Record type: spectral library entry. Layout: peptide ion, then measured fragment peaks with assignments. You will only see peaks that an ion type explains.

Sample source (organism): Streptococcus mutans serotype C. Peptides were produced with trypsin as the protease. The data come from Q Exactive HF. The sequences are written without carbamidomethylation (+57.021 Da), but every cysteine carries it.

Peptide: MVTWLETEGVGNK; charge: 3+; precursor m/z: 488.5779
| 102.055 | 681 | [immonium E]
| 104.053 | 445 | [immonium M]
| 129.102 | 992 | [y1-H2O]
| 130.086 | 193 | [y1-NH3]
| 147.113 | 240 | [y1]
| 157.097 | 76 | [int GV]
| 159.091 | 371 | [immonium W]
| 183.112 | 56 | [int VT-H2O]
| 201.123 | 169 | [int VT]
| 203.102 | 174 | [int ET-CO]
| 203.121 | 837 | [a2]
| 213.087 | 154 | [int ET-H2O]
| 231.095 | 128 | [int ET]
| 231.116 | 206 | [b2]
| 243.133 | 77 | [int LE]
| 244.128 | 73 | [y2-NH3]
| 260.139 | 335 | [int TW-CO]
| 261.154 | 219 | [y2]
| 270.124 | 69 | [int TW-H2O]
| 272.175 | 60 | [int WL-CO]
| 288.135 | 492 | [int TW]
| 300.169 | 63 | [int WL]
| 301.148 | 75 | [y3-NH3]
| 314.152 | 183 | [b3-H2O]
| 318.176 | 837 | [y3]
| 332.163 | 261 | [b3]
| 387.200 | 60 | [int VTW]
| 401.219 | 209 | [int TWL]
| 417.247 | 187 | [y4]
| 474.267 | 1000 | [y5]
| 585.298 | 199 | [y6-H2O]
| 603.308 | 350 | [y6]
| 613.317 | 60 | [b5-H2O]
| 704.353 | 489 | [y7]
| 815.387 | 211 | [y8-H2O]
| 928.466 | 218 | [y9-H2O]
| 946.483 | 63 | [y9]
Confidence: 0.99